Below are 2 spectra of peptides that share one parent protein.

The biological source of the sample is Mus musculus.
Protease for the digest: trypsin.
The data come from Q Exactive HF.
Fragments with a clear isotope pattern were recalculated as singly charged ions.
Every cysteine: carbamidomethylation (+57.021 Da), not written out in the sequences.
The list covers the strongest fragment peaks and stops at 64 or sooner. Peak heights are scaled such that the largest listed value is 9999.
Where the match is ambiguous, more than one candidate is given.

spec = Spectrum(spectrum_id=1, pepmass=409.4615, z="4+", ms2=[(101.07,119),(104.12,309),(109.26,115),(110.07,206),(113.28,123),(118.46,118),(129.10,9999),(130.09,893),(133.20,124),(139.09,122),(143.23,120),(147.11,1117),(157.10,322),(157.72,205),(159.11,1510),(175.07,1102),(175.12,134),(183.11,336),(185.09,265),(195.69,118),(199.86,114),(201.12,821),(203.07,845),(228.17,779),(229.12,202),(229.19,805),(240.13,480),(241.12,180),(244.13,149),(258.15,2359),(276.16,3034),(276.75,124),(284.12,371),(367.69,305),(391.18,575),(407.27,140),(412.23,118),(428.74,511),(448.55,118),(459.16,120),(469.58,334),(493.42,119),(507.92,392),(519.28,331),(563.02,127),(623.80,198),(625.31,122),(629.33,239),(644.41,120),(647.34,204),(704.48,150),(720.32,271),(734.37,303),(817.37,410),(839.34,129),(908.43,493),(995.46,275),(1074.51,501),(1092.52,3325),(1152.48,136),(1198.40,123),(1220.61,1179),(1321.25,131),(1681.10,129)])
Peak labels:
ion	m/z
y1 +K	147.11
y2 +E	276.16
y3 +D	391.18
y4 +K	519.28
y5 +Q	647.34
y6 +S	734.37
y6^2	367.69
y8 +SS	908.43
y9 +S	995.46
y10 +P	1092.52
y11 +K	1220.61
y13^3 +SV	469.58
y14^3 +D	507.92
b2 +ID	229.12
y1-H2O	129.10
y1-NH3	130.09
y2-H2O	258.15
y5-H2O	629.33
y10-H2O	1074.51
a2	201.12
PS-CO internal	157.10
SS internal	175.07
PS internal	185.09
DS internal	203.07
VK internal	228.17
KD internal	244.13
immonium Q	101.07
Best candidate: IDSVKPSSSSQKDEK
Match confidence: 0.99

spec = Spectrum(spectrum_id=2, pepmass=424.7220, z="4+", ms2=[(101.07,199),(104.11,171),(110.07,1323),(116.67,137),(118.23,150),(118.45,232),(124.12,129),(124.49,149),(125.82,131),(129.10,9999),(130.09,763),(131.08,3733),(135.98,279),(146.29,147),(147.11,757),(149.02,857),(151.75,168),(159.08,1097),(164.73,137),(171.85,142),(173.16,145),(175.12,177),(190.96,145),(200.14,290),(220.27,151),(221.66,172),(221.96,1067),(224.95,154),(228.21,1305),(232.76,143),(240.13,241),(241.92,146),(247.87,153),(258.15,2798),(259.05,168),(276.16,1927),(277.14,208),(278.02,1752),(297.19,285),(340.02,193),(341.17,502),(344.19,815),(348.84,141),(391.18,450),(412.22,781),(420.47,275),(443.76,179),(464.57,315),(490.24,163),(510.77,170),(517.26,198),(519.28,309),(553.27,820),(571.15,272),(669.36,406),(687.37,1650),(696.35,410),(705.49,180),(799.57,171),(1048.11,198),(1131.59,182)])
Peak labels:
ion	m/z
y1 +K	147.11
y2 +E	276.16
y3 +D	391.18
y4 +K	519.28
y6 +PA	687.37
y6^2	344.19
y8^2 +AK	443.76
b2 +SA	159.08
b5 +KEH	553.27
b5^2	277.14
b6^2 +Q	341.17
b14^3	517.26
y1-H2O	129.10
y1-NH3	130.09
y2-H2O	258.15
y6-H2O	669.36
y12-H2O^2	696.35
a2	131.08
precursor-NH3^4	420.47
AK internal	200.14
AKP internal	297.19
PAKD internal	412.22
immonium Q	101.07
immonium H	110.07
Best candidate: SAKEHQEAKPAKDEK
Match confidence: 0.99

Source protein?
E3 ubiquitin-protein ligase RBBP6 (Rbbp6, P97868).